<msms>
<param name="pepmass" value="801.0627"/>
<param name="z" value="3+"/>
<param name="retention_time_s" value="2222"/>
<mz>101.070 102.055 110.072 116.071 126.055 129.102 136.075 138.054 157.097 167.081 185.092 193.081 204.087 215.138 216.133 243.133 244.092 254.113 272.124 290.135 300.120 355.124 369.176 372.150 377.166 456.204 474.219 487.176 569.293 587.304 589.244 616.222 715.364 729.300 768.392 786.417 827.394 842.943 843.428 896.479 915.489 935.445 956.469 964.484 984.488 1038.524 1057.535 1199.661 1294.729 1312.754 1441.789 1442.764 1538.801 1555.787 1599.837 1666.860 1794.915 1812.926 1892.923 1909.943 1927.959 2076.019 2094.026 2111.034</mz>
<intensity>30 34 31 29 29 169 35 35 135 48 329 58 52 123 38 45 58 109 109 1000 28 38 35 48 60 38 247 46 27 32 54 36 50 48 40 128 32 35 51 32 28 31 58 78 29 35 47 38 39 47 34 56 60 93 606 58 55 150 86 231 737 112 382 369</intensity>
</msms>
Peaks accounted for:
193.081: y2
290.135: y3
377.166: y4
474.219: y5
589.244: y6
243.133: b2
587.304: b5
715.364: b6
1199.661: b11
1312.754: b12
1441.789: b13
842.943: b15++
1812.926: b16
1927.959: b17
964.484: b17++
272.124: y3-H2O
456.204: y5-H2O
569.293: b5-H2O
768.392: b7-H2O
896.479: b8-H2O
1294.729: b12-H2O
1538.801: b14-H2O
1666.860: b15-H2O
1794.915: b16-H2O
1909.943: b17-H2O
2094.026: b19-H2O
102.055: a1
215.138: a2
157.097: internal-PS-CO
167.081: internal-PS-H2O
185.092: internal-PS
216.133: internal-SK
244.092: internal-DQ
300.120: internal-DPS
369.176: internal-PSPS
372.150: internal-DQQ
487.176: internal-DQQD
101.070: Q immonium
Rank 1: EISKEQAKATLLEDQQDPSPSS
Confidence: 0.99
Modified residues: none
Elemental formula: C100H165N27O41
Precursor mass error: +0.3 ppm
Share of listed intensity explained: 66%
Source protein: Echinoderm microtubule-associated protein-like 4 (EML4, Q9HC35)
Precursor neutral mass: 2400.166 Da

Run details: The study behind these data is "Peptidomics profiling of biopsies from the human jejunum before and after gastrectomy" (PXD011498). The biological material was derived from Homo sapiens. The study asks whether the peptide hormone content of the human jejunum changes after total gastrectomy, which could explain the raised plasma GLP-1 and PYY seen after surgery. Jejunal biopsies taken at surgery were compared with endoscopic biopsies from the same site after surgery, using intact-peptide LC-MS/MS. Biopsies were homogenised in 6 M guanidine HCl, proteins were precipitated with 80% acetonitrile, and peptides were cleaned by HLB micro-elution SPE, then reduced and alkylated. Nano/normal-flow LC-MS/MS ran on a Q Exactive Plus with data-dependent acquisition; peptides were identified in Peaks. Sample details: material: jejunum biopsy tissue; extract: peptides, guanidine HCl homogenate, acetonitrile precipitation, HLB solid phase extraction, reduced and alkylated. No protease was added before measurement.